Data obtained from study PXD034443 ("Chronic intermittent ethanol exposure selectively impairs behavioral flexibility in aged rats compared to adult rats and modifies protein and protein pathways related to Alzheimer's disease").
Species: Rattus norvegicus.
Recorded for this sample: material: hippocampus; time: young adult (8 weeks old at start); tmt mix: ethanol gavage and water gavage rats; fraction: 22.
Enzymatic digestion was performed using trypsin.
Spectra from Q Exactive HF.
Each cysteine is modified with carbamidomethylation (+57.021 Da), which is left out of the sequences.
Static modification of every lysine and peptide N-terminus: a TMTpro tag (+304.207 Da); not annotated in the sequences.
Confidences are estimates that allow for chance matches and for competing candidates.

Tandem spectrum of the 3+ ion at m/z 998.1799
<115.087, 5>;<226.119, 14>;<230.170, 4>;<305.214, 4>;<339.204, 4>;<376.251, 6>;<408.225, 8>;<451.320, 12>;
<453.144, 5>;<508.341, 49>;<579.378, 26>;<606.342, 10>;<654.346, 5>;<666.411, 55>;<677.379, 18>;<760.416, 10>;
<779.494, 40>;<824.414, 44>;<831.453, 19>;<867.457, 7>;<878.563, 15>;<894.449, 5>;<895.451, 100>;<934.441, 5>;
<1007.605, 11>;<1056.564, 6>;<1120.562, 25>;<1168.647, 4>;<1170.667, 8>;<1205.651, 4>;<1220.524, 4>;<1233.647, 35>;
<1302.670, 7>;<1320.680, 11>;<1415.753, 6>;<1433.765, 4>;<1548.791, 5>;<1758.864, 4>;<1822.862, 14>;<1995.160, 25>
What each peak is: y1+ at 451.32, y2+ at 508.34, y3+ at 579.38, y4+ at 666.41, y5+ at 779.49, y6+ at 878.56, y7+ at 1007.61, y8+ at 1170.67, b1+ at 376.25, b3+ at 606.34, b4+ at 677.38, b5+ at 824.41, b6+ at 895.45, b8+ at 1120.56, b9+ at 1233.65, b10+ at 1320.68, b11+ at 1433.77, b12+ at 1548.79, b14+ at 1822.86, b5-CH4SO+ at 760.42, b6-CH4SO+ at 831.45, b8-CH4SO+ at 1056.56, b10-H2O+ at 1302.67, b11-H2O+ at 1415.75, b14-CH4SO+ at 1758.86, a6+ at 867.46, a9+ at 1205.65, int PQ at 226.12, int PQL at 339.20, int CYE at 453.14, int PQLSLD at 654.35, whole tag at 305.21
Putative peptide: ATEAM(+15.99)APQLSLDNCYEVLSAGK
Certainty: firm
Alternatives: none
PTMs: oxidation on M5
Elemental formula: C116[13C]14H212N28[15N]4O43S2
Explained intensity: 90%
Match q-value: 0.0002
Organism: Rattus norvegicus
Neutral mass: 2991.518 Da
Order taken from the database: T2-E3, P7-Q8, N13-C14